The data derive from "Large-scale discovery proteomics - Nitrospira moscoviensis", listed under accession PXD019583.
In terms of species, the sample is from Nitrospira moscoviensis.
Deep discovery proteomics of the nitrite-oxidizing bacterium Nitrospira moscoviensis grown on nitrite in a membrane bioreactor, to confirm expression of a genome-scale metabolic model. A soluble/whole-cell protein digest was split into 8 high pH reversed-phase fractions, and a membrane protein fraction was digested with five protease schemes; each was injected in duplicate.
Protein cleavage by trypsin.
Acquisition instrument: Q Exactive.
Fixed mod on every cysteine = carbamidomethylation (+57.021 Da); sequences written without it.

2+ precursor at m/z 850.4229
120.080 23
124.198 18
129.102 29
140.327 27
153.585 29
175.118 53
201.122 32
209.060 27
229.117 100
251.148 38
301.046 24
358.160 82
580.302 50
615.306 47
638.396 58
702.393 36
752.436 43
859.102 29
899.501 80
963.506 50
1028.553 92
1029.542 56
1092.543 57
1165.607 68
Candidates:
  VEELHEFNPM[Oxidation]LGLR, 0.99
Chemical formula: C75H118N20O23S
Mass error: -5.1 ppm
Explained intensity: 75%
Cleavages seen: 7 of 13
Protein match: Pyruvate, phosphate dikinase (ppdK, A0A0K2GF53)
Taxon: Nitrospira moscoviensis
Ion assignments: 175.12 [y1], 702.39 [y6], 963.51 [y8], 1092.54 [y9], 615.31 [y10++], 229.12 [b2], 358.16 [b3], 638.40 [y6-CH4SO], 752.44 [y7-CH4SO], 899.50 [y8-CH4SO], 1028.55 [y9-CH4SO], 1165.61 [y10-CH4SO], 201.12 [a2], 251.15 [internal LH], 120.08 [F immonium]